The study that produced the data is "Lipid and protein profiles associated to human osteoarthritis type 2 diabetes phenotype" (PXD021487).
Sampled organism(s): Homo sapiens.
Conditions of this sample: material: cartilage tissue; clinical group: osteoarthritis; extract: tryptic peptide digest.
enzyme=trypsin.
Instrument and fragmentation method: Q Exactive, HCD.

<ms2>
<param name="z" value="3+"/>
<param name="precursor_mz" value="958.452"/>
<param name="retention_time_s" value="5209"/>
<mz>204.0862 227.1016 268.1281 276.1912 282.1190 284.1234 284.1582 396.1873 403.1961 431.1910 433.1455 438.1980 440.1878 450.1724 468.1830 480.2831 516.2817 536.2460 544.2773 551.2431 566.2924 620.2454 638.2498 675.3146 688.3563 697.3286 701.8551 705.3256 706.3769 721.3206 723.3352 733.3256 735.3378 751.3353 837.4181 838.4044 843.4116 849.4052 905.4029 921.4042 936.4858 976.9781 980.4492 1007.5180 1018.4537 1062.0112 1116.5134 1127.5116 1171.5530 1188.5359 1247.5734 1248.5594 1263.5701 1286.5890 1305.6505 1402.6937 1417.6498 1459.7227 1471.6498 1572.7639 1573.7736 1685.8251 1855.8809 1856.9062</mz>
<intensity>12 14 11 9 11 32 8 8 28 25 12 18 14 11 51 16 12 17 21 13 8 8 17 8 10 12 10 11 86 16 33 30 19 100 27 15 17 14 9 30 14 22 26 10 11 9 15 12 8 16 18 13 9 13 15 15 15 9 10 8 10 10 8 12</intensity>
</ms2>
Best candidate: GHSGEP[+15.9949]GLP[+15.9949]GPP[+15.9949]GP[+15.9949]P[+15.9949]GPP[+15.9949]GQAVMP[+15.9949]EGFIK
Match probability: 75%
Measured neutral mass: 2872.334 Da
Peak annotations: 706.38 [y6+], 837.42 [y7+ +M], 936.49 [y8+ +V], 1007.52 [y9+ +A], 1305.65 [y12+ +P[+15.9949]GQ], 1402.69 [y13+ +P], 701.86 [y13++], 1459.72 [y14+ +G], 1572.76 [y15+ +P[+15.9949]], 1685.83 [y16+ +P[+15.9949]], 843.41 [y16++], 1855.88 [y18+ +P[+15.9949]G], 976.98 [y19++ +P], 1062.01 [y21++ +P[+15.9949]G], 282.12 [b3+ +GHS], 468.18 [b5+ +GE], 638.25 [b7+ +P[+15.9949]G], 751.34 [b8+ +L], 921.40 [b10+ +P[+15.9949]G], 1018.45 [b11+ +P], 1188.54 [b13+ +P[+15.9949]G], 1471.65 [b16+ +P[+15.9949]P[+15.9949]G], 688.36 [y6-H2O+], 450.17 [b5-H2O+], 620.25 [b7-H2O+], 733.33 [b8-H2O+], 440.19 [a5+], 227.10 [int(P[+15.9949]P[+15.9949])], 268.13 [int(P[+15.9949]GP)], 284.12 [int(P[+15.9949]GP[+15.9949])], 284.16 [int(P[+15.9949]GL)], 396.19 [int(PP[+15.9949]GQ)], 438.20 [int(P[+15.9949]GPP[+15.9949]G)], 551.24 [int(P[+15.9949]GPP[+15.9949]GP[+15.9949])], 566.29 [int(PP[+15.9949]GQAV)], 1573.77 [y15+ M+1]